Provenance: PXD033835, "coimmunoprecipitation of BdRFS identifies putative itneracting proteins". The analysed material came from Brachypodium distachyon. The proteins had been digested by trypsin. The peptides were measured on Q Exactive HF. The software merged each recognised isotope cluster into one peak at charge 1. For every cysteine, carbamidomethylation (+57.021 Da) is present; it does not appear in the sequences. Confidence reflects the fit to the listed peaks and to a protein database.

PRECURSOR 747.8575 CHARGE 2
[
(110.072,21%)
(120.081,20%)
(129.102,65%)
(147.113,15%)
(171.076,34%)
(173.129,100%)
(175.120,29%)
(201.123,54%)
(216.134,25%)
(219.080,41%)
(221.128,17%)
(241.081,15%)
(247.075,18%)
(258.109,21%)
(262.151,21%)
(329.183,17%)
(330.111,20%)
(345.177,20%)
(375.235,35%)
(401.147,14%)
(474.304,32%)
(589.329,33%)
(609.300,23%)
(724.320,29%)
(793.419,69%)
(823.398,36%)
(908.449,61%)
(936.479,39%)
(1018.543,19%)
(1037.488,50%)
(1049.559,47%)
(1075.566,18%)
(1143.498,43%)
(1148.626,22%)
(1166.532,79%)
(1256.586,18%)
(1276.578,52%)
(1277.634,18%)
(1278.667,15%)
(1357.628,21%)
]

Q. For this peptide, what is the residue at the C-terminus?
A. Arginine, R.

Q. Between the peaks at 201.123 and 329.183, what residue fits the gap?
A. The residue mass of glutamine (Q) is 128.059, which matches the gap of 128.060.

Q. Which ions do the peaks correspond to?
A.
- y1, 175.120
- y2, 262.151
- y3, 375.235
- y4, 474.304
- y5, 589.329
- y7, 793.419
- y8, 908.449
- y9, 1037.488
- y10, 1166.532
- b2, 201.123
- b3, 329.183
- y11-H2O, 1276.578
- a2, 173.129
- internal QE, 258.109
- imm(F), 120.081

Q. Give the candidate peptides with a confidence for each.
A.
  SLQEEDGFDVLSR	confident

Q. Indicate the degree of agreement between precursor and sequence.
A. Referenced to the computed m/z of 747.8572, the error is +0.4 ppm.